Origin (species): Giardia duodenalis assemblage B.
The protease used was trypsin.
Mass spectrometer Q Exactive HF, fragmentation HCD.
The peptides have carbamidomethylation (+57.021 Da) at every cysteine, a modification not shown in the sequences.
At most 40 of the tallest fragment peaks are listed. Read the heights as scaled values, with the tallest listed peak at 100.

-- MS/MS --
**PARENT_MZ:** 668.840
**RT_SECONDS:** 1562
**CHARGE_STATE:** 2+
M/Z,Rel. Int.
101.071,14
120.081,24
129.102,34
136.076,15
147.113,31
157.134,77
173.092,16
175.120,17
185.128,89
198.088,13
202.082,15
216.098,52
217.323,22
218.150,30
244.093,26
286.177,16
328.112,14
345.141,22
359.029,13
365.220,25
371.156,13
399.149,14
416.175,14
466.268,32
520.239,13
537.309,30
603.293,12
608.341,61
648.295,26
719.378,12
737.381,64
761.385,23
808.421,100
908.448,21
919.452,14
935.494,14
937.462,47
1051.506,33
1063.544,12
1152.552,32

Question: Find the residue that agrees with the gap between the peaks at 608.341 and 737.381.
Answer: Spacing 129.040 -> glutamate (E), residue mass 129.043.

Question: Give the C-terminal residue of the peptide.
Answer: Residue: lysine (K).

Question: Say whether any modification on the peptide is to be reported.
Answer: None.

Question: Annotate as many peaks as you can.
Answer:
- Imm-F, 120.081
- y(1)-H2O+, 129.102
- y(1)+, 147.113
- a(2)+, 157.134
- internal AT, 173.092
- b(2)+, 185.128
- internal TN-H2O, 198.088
- internal TN, 216.098
- y(2)+, 218.150
- internal NE, 244.093
- b(3)+, 286.177
- internal TNE, 345.141
- y(3)+, 365.220
- internal ATNE, 416.175
- y(4)+, 466.268
- y(5)+, 537.309
- y(12)-H2O++, 603.293
- y(6)+, 608.341
- y(7)-H2O+, 719.378
- y(7)+, 737.381
- y(8)+, 808.421
- y(9)-H2O+, 919.452
- y(9)+, 937.462
- y(10)+, 1051.506
- y(11)+, 1152.552

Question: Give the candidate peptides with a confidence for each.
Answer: LATNEAEAATFAK
Certainty: very strong

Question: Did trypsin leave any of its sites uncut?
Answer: Count: 0.

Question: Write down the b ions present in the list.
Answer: b2 and b3.